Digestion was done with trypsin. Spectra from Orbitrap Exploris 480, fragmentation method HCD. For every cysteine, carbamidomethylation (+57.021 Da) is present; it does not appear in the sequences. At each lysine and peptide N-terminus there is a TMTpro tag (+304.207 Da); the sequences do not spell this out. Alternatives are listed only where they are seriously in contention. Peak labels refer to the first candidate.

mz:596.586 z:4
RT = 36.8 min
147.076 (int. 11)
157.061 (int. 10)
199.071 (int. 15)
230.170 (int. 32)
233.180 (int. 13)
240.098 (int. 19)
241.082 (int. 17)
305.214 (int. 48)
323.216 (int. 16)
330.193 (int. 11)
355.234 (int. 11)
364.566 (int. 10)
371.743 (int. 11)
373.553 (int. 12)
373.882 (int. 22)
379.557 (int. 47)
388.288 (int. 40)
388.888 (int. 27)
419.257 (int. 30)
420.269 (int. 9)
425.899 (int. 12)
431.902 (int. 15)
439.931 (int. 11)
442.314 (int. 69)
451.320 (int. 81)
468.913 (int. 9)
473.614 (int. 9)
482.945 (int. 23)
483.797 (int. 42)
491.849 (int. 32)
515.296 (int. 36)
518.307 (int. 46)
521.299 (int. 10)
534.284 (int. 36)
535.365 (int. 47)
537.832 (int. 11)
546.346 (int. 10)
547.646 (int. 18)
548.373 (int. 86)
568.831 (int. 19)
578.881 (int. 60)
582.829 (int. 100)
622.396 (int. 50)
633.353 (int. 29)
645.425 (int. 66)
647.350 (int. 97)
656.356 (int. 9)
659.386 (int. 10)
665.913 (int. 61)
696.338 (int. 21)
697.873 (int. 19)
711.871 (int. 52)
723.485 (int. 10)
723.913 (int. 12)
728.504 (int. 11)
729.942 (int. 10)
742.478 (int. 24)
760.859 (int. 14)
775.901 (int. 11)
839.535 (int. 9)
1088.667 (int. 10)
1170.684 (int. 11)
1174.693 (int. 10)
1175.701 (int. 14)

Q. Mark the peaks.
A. 451.32: y1 +K, 548.37: y2 +P, 645.43: y3 +P, 323.22: y3^2, 742.48: y4 +P, 371.74: y4^2, 839.54: y5 +P, 420.27: y5^2, 659.39: b3-98, 330.19: b3-98^2, 546.35: b4-98^2, 723.91: b7-98^2, 305.21: intact tag

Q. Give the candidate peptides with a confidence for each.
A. RES[+79.9663]KPEEPPPPK
Confidence in the match: 99%
Other candidates: -

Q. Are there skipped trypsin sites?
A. 1, on the C-terminal side of R1.